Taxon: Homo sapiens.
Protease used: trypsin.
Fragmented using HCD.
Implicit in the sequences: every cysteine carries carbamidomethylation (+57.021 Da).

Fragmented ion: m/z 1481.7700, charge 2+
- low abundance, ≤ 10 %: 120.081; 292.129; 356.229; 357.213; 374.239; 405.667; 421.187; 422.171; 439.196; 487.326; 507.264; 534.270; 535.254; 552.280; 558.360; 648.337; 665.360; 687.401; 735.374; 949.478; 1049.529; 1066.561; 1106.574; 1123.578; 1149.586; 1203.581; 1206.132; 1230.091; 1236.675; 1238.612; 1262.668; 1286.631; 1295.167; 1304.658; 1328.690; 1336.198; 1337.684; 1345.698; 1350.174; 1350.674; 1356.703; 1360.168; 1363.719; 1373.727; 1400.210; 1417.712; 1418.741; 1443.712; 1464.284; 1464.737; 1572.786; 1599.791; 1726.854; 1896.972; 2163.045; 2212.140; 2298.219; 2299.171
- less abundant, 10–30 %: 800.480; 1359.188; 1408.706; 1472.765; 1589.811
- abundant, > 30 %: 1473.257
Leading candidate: QYFLLSSQVGLHPEYREDLEALQVK
Confidence: 0.99
Close rivals: none
Molecular formula: C135H208N34O41
Mass error: +0.6 ppm
Explained intensity: 88%
Backbone bonds with an ion: 17 of 24
Species: Homo sapiens
Order not shown by the fragments: S6-V9, P13-E14, Y15-D18
Matched peaks: 374.239 -> y3 | 487.326 -> y4 | 558.360 -> y5 | 687.401 -> y6 | 800.480 -> y7 | 1363.719 -> y11 | 1589.811 -> y13 | 1726.854 -> y14 | 1896.972 -> y16 | 1149.586 -> y20++ | 1206.132 -> y21++ | 1262.668 -> y22++ | 1336.198 -> y23++ | 1417.712 -> y24++ | 292.129 -> b2 | 439.196 -> b3 | 552.280 -> b4 | 665.360 -> b5 | 1066.561 -> b9 | 1123.578 -> b10 | 1236.675 -> b11 | 1373.727 -> b12 | 1599.791 -> b14 | 2163.045 -> b18 | 1238.612 -> b21++ | 1295.167 -> b22++ | 1359.188 -> b23++ | 1408.706 -> b24++ | 356.229 -> y3-H2O | 357.213 -> y3-NH3 | 1345.698 -> y11-H2O | 1572.786 -> y13-NH3 | 421.187 -> b3-H2O | 422.171 -> b3-NH3 | 534.270 -> b4-H2O | 535.254 -> b4-NH3 | 648.337 -> b5-NH3 | 735.374 -> b6-NH3 | 949.478 -> b8-H2O | 1049.529 -> b9-NH3 | 1356.703 -> b12-NH3 | 1230.091 -> b21-NH3++ | 1286.631 -> b22-NH3++ | 1350.174 -> b23-H2O++ | 1350.674 -> b23-NH3++ | 1400.210 -> b24-NH3++ | 1472.765 -> prec-H2O++ | 1473.257 -> prec-NH3++ | 120.081 -> Imm-F